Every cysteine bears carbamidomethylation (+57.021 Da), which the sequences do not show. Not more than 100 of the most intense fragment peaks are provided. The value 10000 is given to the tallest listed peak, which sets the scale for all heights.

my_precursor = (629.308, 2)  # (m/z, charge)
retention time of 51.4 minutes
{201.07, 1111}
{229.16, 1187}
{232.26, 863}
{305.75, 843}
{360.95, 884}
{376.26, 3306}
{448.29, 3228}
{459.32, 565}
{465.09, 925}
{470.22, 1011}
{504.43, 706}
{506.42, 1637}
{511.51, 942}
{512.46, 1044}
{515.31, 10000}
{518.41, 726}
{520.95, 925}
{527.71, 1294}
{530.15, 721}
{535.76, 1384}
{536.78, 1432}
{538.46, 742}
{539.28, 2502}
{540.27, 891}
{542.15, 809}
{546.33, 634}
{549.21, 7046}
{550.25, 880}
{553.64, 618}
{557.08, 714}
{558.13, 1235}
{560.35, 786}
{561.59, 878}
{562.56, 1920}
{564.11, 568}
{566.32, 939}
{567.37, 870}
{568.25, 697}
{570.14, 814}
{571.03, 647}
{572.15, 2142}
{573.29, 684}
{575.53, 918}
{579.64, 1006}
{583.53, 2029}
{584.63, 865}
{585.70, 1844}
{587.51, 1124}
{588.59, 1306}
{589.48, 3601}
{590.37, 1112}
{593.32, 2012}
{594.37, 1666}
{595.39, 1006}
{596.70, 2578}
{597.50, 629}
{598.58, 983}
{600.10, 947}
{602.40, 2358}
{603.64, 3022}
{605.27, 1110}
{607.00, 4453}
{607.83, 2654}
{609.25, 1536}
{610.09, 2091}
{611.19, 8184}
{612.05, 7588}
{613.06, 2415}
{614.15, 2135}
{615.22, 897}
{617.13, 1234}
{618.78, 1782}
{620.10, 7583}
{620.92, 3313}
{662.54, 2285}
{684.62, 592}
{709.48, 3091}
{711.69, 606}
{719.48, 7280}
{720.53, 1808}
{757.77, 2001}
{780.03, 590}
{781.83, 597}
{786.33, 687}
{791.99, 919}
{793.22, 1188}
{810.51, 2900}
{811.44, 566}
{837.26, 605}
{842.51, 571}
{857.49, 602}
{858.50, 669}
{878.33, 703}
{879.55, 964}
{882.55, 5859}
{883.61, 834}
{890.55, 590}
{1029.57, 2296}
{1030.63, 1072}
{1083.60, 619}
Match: DIFYGLTSEGR 99%
Mods: none; Molecular formula: C56H84N14O19; Theoretical neutral mass: 1256.6037 Da; Cleavages seen: 8 of 10; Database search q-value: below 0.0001; Order not fixed by the main ion series: D1-I2, S8-E9
Explained peaks: 515.31 -> y9 2+; 620.10 -> precursor-H2O 2+; 719.48 -> y7; 549.21 -> y5; 882.55 -> y8; 376.26 -> b3; 448.29 -> y4; 709.48 -> b6; 810.51 -> b7; 539.28 -> b4; 1029.57 -> y9; 662.54 -> y6; 720.53 -> y7 13C; 229.16 -> b2; 1030.63 -> y9 13C; 879.55 -> b8-H2O; 540.27 -> b4 13C; 550.25 -> y5 13C; 232.26 -> y2; 883.61 -> y8 13C; 1083.60 -> b10; 811.44 -> b7 13C

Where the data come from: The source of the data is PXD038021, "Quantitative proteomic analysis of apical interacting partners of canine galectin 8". Taxonomy: Canis lupus familiaris. The enzyme used for digestion was trypsin. Spectra were recorded on LTQ Orbitrap Elite using CID fragmentation. Fragment masses are of low resolution, good to about 0.5 m/z.